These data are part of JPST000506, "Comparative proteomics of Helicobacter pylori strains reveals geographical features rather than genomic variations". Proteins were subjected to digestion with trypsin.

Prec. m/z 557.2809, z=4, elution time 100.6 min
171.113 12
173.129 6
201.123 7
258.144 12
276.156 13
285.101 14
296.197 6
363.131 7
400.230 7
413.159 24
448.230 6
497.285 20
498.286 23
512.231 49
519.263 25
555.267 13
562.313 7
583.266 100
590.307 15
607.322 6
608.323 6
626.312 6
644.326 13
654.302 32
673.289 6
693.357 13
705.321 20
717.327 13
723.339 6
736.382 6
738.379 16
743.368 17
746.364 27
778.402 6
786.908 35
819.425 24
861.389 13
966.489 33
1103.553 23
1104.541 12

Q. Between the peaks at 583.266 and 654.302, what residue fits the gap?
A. Spacing 71.036 -> alanine (A), residue mass 71.037.

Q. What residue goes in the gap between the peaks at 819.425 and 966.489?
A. A difference of 147.064 is observed; it matches phenylalanine (F), residue mass 147.068.

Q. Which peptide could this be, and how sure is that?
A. HM[+15.9949]GAVAAPTASLHFSQNTLEK
Assignment confidence: 0.99

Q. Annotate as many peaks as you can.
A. 276.156 = y(2); 819.425 = y(7); 966.489 = y(8); 1103.553 = y(9); 738.379 = y(13) 2+; 786.908 = y(14) 2+; 285.101 = b(2); 413.159 = b(4); 512.231 = b(5); 583.266 = b(6); 654.302 = b(7); 258.144 = y(2)-H2O; 778.402 = y(14)-NH3 2+; 448.230 = b(5)-CH4SO; 590.307 = b(7)-CH4SO; 626.312 = a(7); 171.113 = int(AV); 173.129 = int(SL-CO); 201.123 = int(SL); 607.322 = int(PTASLH)

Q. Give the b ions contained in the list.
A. b2, b4, b5, b6 and b7.